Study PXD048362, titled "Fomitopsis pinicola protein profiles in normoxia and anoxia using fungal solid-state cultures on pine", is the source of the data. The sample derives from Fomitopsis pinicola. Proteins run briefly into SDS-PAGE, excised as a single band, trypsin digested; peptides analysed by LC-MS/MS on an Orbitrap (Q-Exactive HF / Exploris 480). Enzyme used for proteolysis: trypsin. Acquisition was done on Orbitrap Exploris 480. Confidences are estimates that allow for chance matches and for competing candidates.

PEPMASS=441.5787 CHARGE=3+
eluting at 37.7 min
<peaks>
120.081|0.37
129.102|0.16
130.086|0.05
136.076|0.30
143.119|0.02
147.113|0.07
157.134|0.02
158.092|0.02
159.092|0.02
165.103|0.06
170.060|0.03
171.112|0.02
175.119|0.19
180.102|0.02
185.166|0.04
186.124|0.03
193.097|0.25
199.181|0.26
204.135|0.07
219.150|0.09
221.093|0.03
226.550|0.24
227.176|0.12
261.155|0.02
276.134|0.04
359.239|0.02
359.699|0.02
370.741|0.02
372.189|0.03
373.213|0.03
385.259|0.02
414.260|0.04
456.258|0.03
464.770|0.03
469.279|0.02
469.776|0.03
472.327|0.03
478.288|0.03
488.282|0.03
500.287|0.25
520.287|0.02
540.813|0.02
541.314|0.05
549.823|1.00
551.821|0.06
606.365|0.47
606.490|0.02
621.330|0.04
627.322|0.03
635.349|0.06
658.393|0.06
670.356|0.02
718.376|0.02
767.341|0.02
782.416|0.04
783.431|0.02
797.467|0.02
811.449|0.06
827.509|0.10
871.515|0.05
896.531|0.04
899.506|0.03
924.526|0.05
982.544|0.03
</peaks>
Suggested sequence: GYFQSVRPAIGK [99%]
Modified residues: none | Chemical formula: C61H95N17O16 | Bonds covered: 6 of 11 | Source protein: Argonaute-like protein (FOMPIDRAFT_1058570, S8FRA0) | Location: 240-251 | Stretches of unproven order: G1-Y2, V6-I10
Peak labels: imm F 120.081; y1-H2O 129.102; y1-NH3 130.086; imm Y 136.076; y1 147.113; y2-H2O 186.124; a2 193.097; y2 204.135; b2 221.093; y7 2+ 370.741; y8 2+ 414.260; y9-H2O 2+ 469.279; y9-NH3 2+ 469.776; y9 2+ 478.288; y10 2+ 551.821; y8 827.509